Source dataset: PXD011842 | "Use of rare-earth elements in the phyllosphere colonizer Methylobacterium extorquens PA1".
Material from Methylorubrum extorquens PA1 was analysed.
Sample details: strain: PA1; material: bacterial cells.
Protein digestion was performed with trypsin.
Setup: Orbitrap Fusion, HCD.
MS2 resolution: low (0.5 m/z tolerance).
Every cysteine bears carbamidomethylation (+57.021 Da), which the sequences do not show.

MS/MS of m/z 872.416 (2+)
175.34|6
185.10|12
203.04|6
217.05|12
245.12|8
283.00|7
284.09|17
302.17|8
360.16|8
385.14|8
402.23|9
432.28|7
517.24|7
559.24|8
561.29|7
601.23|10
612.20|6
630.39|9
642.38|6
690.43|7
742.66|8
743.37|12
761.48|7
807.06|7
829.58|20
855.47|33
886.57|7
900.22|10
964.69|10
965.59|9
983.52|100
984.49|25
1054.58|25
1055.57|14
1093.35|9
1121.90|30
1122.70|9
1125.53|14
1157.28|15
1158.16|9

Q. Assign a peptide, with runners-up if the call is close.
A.
- MLDTSAAAPPLDEAADR, probability 99%

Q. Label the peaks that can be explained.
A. y1 at 175.34, a2 at 217.05, b2 at 245.12, b3 at 360.16, y4 at 432.28, y5 at 561.29, b6-H2O at 601.23, y13(2+) at 642.38, b7 at 690.43, b8-H2O at 743.37, b8 at 761.48, y16(2+) at 807.06, y8 at 886.57, y9 at 983.52, y9 isotope at 984.49, y10 at 1054.58, y10 isotope at 1055.57, y11 at 1125.53

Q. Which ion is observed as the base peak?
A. Peak m/z 983.52 -> y9: the last 9 residues (PPLDEAADR), charge 1+.

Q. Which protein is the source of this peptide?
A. Alpha-ketoglutarate permease (KEC54_26795, A0AAX3WE63), residues 1 to 17; number of other genes with the same peptide: 1.

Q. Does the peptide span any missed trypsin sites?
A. No missed cleavages.

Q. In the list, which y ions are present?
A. y1, y4, y5, y8, y9, y10, y11, y13 and y16.